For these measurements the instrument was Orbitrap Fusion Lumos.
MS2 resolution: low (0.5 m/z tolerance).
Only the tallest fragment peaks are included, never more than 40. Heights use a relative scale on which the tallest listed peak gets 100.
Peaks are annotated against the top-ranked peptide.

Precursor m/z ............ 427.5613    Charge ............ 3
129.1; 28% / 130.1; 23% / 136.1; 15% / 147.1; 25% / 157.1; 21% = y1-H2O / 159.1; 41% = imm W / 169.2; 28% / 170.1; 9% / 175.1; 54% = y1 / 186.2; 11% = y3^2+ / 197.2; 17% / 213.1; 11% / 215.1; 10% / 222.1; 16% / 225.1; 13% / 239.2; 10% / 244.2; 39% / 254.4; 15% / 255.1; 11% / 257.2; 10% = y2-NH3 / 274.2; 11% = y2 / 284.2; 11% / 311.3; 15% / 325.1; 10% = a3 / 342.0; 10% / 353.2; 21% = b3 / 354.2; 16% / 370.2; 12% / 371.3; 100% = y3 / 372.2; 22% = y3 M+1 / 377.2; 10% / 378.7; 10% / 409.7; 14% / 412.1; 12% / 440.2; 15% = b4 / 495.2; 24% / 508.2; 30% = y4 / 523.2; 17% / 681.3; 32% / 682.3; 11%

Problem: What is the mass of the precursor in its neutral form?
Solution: 1279.662 Da, from (m/z − 1.00728) × 3.

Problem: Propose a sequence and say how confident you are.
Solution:
- RPVSM[+15.9949]WHPVR (99%)

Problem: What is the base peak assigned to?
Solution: m/z 371.3 represents y3, namely the last 3 residues (PVR), charge 1+.

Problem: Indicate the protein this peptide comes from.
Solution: Synaptotagmin-12 (Syt12, Q920N7), residues 410 to 419.